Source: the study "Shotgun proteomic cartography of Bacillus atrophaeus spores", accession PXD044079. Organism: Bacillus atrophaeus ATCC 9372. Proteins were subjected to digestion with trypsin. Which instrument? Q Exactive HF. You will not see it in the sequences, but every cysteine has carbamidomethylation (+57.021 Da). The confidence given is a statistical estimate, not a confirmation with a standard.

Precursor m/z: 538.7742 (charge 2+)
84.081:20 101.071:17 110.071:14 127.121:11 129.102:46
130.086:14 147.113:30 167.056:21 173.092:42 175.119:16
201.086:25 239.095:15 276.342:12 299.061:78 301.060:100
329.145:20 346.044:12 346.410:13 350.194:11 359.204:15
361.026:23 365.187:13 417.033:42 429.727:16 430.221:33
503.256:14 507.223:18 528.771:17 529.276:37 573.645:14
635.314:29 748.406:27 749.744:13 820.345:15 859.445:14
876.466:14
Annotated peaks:
y1 +K	147.113
y4 +DNM	507.223
y5 +K	635.314
y6 +L	748.406
y7 +Q	876.466
y8++ +E	503.256
b2 +AE	201.086
b3 +Q	329.145
y1-H2O	129.102
y1-NH3	130.086
y7-NH3	859.445
y7-H2O++	429.727
y7-NH3++	430.221
a2	173.092
imm K-NH3	84.081
imm Q	101.071
Sequence: AEQLKDNMK, high
Mods: none
Molecular formula: C44H77N13O16S
Calculated mass: 1075.5332 Da
Precursor mass error: +0.6 ppm
Bond coverage: 6 of 8
Protein match: IolS (BATR1942_17900, A0ABM5M2W5)
Precursor neutral mass: 1075.534 Da
Order taken from the database: D6-M8